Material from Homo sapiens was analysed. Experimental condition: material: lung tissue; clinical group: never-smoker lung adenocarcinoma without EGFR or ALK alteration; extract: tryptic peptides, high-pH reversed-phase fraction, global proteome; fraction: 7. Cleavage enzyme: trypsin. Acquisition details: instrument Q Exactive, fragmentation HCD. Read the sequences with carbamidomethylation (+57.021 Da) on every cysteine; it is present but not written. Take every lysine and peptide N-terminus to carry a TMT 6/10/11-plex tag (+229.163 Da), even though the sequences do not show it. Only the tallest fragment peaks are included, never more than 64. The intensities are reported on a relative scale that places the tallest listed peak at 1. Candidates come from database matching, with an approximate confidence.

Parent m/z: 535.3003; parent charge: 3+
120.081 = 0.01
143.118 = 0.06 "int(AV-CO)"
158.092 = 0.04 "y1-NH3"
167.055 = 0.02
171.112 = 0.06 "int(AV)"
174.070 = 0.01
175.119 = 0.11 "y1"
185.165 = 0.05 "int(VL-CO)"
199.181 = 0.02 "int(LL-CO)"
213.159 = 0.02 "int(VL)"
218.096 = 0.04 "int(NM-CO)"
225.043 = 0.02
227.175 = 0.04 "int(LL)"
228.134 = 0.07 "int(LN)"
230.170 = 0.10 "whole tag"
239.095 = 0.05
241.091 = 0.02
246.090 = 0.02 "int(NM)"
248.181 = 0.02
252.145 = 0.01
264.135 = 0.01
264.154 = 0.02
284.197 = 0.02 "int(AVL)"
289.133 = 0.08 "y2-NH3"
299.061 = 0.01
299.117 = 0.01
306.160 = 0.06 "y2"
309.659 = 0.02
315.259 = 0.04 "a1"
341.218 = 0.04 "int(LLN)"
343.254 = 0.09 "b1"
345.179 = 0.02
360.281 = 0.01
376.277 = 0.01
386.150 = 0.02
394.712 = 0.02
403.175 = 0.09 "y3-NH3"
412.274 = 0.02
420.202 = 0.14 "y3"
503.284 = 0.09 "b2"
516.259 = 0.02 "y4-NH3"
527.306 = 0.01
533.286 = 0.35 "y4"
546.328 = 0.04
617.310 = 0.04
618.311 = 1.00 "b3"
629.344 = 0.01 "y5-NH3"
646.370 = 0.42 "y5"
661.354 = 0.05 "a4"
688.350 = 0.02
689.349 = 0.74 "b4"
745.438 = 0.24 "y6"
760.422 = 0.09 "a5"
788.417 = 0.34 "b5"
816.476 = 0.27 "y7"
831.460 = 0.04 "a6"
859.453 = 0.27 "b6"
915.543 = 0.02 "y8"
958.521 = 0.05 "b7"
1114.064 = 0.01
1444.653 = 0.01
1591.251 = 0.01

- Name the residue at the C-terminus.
  Arginine, written R.

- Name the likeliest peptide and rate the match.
  LCDAVAVLLNMR (0.99)

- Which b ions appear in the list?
  b1, b2, b3, b4, b5, b6 and b7.

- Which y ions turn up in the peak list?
  y1, y2, y3, y4, y5, y6, y7 and y8.

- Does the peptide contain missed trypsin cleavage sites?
  None were missed.